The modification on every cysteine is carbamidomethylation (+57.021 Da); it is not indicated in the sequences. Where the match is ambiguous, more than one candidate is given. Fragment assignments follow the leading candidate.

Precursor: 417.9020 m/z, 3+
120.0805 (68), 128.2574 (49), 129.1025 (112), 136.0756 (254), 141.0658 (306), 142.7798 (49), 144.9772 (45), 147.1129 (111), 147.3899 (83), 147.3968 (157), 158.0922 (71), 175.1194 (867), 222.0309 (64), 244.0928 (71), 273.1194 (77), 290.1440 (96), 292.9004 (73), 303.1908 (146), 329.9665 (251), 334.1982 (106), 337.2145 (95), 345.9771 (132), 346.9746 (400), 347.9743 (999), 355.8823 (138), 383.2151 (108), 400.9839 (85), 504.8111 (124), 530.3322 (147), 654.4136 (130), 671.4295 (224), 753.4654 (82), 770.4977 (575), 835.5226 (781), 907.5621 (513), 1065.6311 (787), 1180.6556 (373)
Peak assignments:
| m/z | ion |
|---|---|
| 158.0922 | y1-NH3+ |
| 175.1194 | y1+ |
| 244.0928 | b3+ |
| 355.8823 | y9+++ |
| 504.8111 | y8++ |
| 654.4136 | y5-NH3+ |
| 671.4295 | y5+ |
| 753.4654 | y6-NH3+ |
| 770.4977 | y6+ |
| 907.5621 | y7+ |
| 1065.6311 | y9+ |
| 1180.6556 | y10+ |
Candidate: ADGTHVINLRR [very strong]
Modified residues: none
Theoretical neutral mass: 1250.6844 Da
Explained intensity: 45%
Neutral mass: 1250.684 Da

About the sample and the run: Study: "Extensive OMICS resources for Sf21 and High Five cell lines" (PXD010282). Organisms in this study: Spodoptera frugiperda and Trichoplusia ni. Sample conditions: strain: High Five; material: cells; extract: tryptic peptides, high pH reversed-phase prefractionated; method: MaxQuant Andromeda peak list, HCD FTMS. Proteins were proteolysed with trypsin. The software merged each recognised isotope cluster into one peak at charge 1.